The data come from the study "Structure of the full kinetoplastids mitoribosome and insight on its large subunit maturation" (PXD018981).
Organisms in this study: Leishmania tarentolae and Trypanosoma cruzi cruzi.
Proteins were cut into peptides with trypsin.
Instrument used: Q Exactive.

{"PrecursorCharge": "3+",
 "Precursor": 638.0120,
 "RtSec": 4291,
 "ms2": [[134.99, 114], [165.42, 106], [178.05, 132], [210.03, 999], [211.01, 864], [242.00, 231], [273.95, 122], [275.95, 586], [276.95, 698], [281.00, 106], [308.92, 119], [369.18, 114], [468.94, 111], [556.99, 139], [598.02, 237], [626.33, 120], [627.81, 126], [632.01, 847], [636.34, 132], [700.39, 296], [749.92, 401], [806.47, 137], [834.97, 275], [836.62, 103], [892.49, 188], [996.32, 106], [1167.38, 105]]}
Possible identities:
1. QDGLVKRPSVDENVISR - 0.90
Modified residues: none; Molecular formula: C80H138N26O28; Calculated mass: 1911.0174 Da; Error: -1.7 ppm; Bond coverage: 6 of 16; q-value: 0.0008; Protein match: Uncharacterized protein (ECC02_003637, A0A7J6YBB4); Species: Trypanosoma cruzi; Neutral mass: 1911.014 Da
Peak labels:
- 632.01: parent-18(3+)
- 636.34: y11(2+)
- 700.39: y12(2+)
- 749.92: y13(2+)
- 806.47: y14(2+)
- 834.97: y15(2+)
- 892.49: y16(2+)